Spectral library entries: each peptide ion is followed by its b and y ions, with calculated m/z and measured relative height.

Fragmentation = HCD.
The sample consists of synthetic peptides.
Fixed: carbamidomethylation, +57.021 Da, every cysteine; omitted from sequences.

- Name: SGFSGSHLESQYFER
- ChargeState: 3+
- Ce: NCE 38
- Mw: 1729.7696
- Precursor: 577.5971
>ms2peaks
145.061  27% b2
175.119  100% y1
226.119  15% y3^2
292.129  9% b3
304.162  10% y2
451.230  20% y3
604.788  19% y9^2
614.293  25% y4
648.304  6% y10^2
720.331  23% y12^2
742.352  12% y5
829.384  37% y6
958.427  63% y7
1071.510  37% y8

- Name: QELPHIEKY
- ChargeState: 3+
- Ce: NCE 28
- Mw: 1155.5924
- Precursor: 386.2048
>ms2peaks
182.081  21% y1
258.108  1% b2
276.655  1% y4^2
310.176  13% y2
345.184  35% y5^2
393.711  100% y6^2
424.219  2% b7^2
439.219  8% y3
450.253  19% y7^2
488.267  21% b8^2
514.774  2% y8^2
552.303  18% y4
689.362  12% y5
786.414  10% y6

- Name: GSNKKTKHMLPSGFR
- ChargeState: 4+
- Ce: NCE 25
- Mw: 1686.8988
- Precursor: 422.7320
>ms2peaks
145.061  1% b2
175.119  8% y1
258.150  1% b5^2
282.150  61% y5^2
322.187  2% y2
338.183  5% b9^3
338.692  1% y6^2
375.878  65% b10^3
379.209  14% y3
408.229  14% b11^3
437.240  6% b12^3
441.251  5% b8^2
466.241  24% y4
506.771  20% b9^2
515.289  2% y13^3
515.294  2% b5
563.294  100% y5
563.313  100% b10^2

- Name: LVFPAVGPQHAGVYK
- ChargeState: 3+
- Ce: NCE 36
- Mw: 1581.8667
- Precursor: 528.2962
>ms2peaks
147.113  36% y1
213.160  100% b2
310.176  44% y2
337.685  5% y6^2
450.240  25% y8^2
466.266  19% y4
478.751  59% y9^2
528.285  25% y10^2
537.303  38% y5
563.804  22% y11^2
612.330  44% y12^2
674.362  40% y6
685.864  9% y13^2
718.888  11% b14^2
802.421  7% y7
899.473  34% y8
956.495  91% y9
1055.563  32% y10
1126.600  22% y11
1223.653  8% y12

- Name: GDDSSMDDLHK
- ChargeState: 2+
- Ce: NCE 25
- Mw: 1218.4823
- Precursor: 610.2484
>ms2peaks
147.113  33% y1
173.056  30% b2
284.172  25% y2
288.083  38% b3
375.115  25% b4
397.256  10% y3
423.195  12% y7^2
466.711  43% y8^2
512.283  22% y4
524.224  83% y9^2
581.738  13% y10^2
627.310  45% y5
758.350  52% y6
845.382  100% y7
932.414  46% y8
1047.441  29% y9
1073.384  26% b10

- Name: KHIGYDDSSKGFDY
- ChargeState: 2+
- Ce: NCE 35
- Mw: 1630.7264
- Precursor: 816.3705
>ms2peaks
182.081  15% y1
266.161  100% b2
297.108  40% y2
379.245  58% b3
436.267  6% b4
566.275  10% b10^2
594.786  9% b11^2
599.330  12% b5
629.293  34% y5
668.320  11% b12^2
714.357  15% b6
716.325  18% y6
725.833  14% b13^2
752.323  26% y13^2
803.357  20% y7
829.384  16% b7
916.416  9% b8
918.384  11% y8
1003.448  27% b9
1033.411  8% y9
1131.543  13% b10
1253.496  22% y11
1366.580  11% y12

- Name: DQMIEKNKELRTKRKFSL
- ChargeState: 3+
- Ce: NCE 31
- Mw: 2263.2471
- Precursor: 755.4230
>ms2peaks
132.102  2% y1
244.093  90% b2
375.133  27% b3
488.217  3% b4
518.325  4% y8^2
574.867  39% y9^2
639.388  5% y10^2
703.436  5% y11^2
760.457  22% y12^2
824.504  40% y13^2
885.986  4% b14^2
889.026  100% y14^2
945.568  74% y15^2
1011.088  72% y16^2

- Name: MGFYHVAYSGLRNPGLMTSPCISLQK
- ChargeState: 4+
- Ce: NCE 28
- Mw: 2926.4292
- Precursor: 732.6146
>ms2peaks
147.113  6% y1
189.069  2% b2
275.171  4% y2
336.138  4% b3
368.168  1% b6^2
374.705  1% y6^2
388.255  3% y3
403.686  2% b7^2
423.231  87% y7^2
466.747  17% y8^2
475.287  14% y4
517.271  1% y9^2
550.933  11% b15^3
582.791  2% y10^2
588.372  10% y5
588.628  1% b16^3
636.260  8% b5
665.990  11% b18^3
691.837  2% b12^2
727.352  2% b20^3
735.328  11% b6
748.402  12% y6
748.859  13% b13^2
806.365  6% b7
818.390  2% b22^3
825.896  54% b15^2
845.455  96% y7
882.438  100% b16^2
932.487  23% y8
932.804  2% y25^3
947.958  31% b17^2
969.429  3% b8
998.482  9% b18^2
1033.535  26% y9
1041.998  10% b19^2
1164.575  4% y10